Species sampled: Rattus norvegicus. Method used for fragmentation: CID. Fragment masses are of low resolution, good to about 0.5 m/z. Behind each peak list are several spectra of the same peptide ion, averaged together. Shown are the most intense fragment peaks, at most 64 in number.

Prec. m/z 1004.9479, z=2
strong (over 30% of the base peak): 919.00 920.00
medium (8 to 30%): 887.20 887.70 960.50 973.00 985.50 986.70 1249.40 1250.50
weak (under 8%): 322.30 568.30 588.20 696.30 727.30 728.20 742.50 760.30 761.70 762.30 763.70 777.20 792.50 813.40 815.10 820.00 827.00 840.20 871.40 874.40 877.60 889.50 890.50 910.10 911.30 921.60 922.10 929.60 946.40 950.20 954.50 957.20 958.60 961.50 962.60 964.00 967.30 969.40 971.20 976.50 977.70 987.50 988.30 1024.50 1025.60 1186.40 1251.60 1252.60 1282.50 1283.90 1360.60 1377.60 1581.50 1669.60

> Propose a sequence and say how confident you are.
1) TAPSAGM(+15.99)QPQPSLC(+57.02)SSAM(+15.99)R | 0.99

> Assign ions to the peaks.
727.30	y6
1024.50	y9
1249.40	y11
1377.60	y12
827.00	y15(2+)
919.00	y17(2+)
954.50	y18(2+)
760.30	b8
985.50	b10
910.10	y17-H2O(2+)
967.30	b10-H2O
728.20	y6 isotope
1025.60	y9 isotope
1250.50	y11 isotope